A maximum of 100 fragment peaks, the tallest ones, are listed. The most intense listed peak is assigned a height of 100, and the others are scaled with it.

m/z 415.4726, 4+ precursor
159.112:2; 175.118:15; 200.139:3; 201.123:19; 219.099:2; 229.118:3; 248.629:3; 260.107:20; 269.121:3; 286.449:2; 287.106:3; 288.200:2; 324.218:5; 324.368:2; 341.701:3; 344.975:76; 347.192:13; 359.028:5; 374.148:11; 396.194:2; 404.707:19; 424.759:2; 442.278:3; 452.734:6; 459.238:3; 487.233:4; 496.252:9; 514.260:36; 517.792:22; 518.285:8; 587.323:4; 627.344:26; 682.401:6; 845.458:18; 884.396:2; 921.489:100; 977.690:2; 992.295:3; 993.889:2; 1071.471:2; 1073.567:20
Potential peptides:
1. MQNIVDIYHRLEK - 99%
Mods: none
Chemical formula: C73H119N21O21S
Calculated monoisotopic mass: 1657.8610 Da
Error: +0.2 ppm
Bonds covered: 6 of 12
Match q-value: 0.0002
Source protein: Multifunctional protein pyr-1 (pyr-1, Q18990)
Measured neutral mass: 1657.861 Da
Stretches of unproven order: M1-Q2, D6-I7, H9-K13
What each peak is:
mz,ion
1073.57,y8
260.11,b2
845.46,y6
374.15,b3
682.40,y5
487.23,b4
341.70,y5^2
459.24,a4

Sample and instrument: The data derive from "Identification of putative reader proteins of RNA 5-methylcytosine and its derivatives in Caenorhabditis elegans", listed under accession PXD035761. The sample is from Caenorhabditis elegans. Sample conditions: material: whole worm lysate, RNA bait pulldown; time: gravid adult; medium: NGM plates with E. coli HB101. The proteins had been digested by trypsin. Which instrument? Q Exactive. The software merged each recognised isotope cluster into one peak at charge 1.